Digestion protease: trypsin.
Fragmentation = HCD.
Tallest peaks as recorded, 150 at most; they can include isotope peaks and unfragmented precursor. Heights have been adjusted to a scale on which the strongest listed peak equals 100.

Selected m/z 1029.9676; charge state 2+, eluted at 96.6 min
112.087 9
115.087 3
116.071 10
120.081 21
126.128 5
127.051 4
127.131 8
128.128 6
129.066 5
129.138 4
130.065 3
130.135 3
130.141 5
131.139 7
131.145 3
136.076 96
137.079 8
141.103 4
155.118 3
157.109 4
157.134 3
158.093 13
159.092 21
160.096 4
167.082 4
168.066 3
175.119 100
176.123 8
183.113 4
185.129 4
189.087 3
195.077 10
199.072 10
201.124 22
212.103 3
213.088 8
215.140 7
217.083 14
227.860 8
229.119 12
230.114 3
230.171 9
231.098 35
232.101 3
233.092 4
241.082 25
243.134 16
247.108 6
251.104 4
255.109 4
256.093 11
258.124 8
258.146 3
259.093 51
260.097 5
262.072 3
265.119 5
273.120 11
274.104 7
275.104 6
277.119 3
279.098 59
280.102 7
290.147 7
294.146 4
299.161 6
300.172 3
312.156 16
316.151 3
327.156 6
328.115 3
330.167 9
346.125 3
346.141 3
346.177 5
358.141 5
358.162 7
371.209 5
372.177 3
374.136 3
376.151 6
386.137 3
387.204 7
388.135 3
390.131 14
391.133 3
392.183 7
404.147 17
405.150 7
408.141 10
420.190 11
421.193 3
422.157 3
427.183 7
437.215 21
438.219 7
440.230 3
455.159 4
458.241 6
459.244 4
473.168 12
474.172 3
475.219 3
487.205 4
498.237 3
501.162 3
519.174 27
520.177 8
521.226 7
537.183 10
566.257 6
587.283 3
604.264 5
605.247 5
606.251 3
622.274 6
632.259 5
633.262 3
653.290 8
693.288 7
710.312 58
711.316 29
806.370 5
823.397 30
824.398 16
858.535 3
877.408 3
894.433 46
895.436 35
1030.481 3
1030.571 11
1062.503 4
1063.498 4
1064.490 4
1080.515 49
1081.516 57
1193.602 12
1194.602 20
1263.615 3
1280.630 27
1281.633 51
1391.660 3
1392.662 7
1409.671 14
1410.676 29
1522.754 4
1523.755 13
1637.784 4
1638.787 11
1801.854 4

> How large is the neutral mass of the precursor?
2057.921 Da. Working: subtract the proton mass 1.00728 from the m/z, then multiply by 2.

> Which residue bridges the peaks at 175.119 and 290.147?
Gap: 115.028 | Match: aspartate (D) | Residue mass: 115.027

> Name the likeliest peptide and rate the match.
EEYDLESLWAIGSEFDR
Conf.: 99%
Alternatives: none

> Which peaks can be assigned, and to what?
175.12 y(1); 136.08 Imm-Y; 279.10 internal YD; 710.31 y(6); 1081.52 y(9) isotope; 259.09 b(2); 1080.52 y(9); 894.43 y(8); 231.10 a(2); 895.44 y(8) isotope; 823.40 y(7); 711.32 y(6) isotope; 519.17 b(4)-H2O; 1280.63 y(11); 241.08 b(2)-H2O; 201.12 internal SL; 159.09 Imm-W; 437.22 y(3); 120.08 Imm-F; 404.15 b(3)-H2O; 312.16 internal LES-H2O; 824.40 y(7) isotope; 243.13 internal LE; 1409.67 y(12); 390.13 internal EYD-H2O; 217.08 internal ES; 158.09 y(1)-NH3; 229.12 internal DL; 1193.60 y(10); 256.09 internal GSE-H2O; 420.19 y(3)-NH3; 273.12 y(2)-NH3; 537.18 b(4); 199.07 internal ES-H2O; 408.14 internal EYD; 330.17 internal LES; 112.09 Imm-R-NH3; 137.08 Imm-Y isotope; 258.12 internal WA; 176.12 y(1) isotope; 520.18 b(4)-H2O isotope; 127.13 tag reporter; 653.29 y(5); 387.20 internal SLW; 405.15 b(3)-H2O isotope; 274.10 internal GSE; 131.14 tag reporter; 358.16 internal DLE; 392.18 internal YDL; 215.14 internal LE-CO; 693.29 y(6)-NH3; 521.23 internal EYDL; 280.10 internal YD isotope; 290.15 y(2); 438.22 y(3) isotope; 458.24 internal SLWA; 128.13 tag reporter; 566.26 y(4); 126.13 tag reporter; 130.14 tag reporter; 260.10 b(2) isotope; 632.26 b(5)-H2O; 371.21 internal LWA; 806.37 y(7)-NH3; 1637.78 y(14); 251.10 internal YD-CO; 157.11 y(1)-H2O; 1522.75 y(13); 183.11 internal SL-H2O; 1063.50 y(9)-H2O isotope; 129.14 tag reporter; 1062.50 y(9)-H2O; 185.13 internal AI; 160.10 Imm-W isotope; 130.14 tag reporter; 131.15 tag reporter; 232.10 a(2) isotope; 157.13 internal AI-CO; 877.41 y(8)-NH3; 1391.66 y(12)-H2O; 421.19 y(3)-NH3 isotope; 391.13 internal EYD-H2O isotope; 633.26 b(5)-H2O isotope; 277.12 internal EF; 189.09 internal ES-CO; 300.17 internal LW; 422.16 b(3); 258.15 internal IGS

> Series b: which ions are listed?
b2, b3 and b4.

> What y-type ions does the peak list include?
y1, y2, y3, y4, y5, y6, y7, y8, y9, y10, y11, y12, y13 and y14.

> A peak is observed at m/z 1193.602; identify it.
m/z 1193.602, ion y(10), the last 10 residues (LWAIGSEFDR), charge 1+.

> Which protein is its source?
Mitochondrial assembly of ribosomal large subunit protein 1 (312, Q9U3Y9), residues 196 to 212.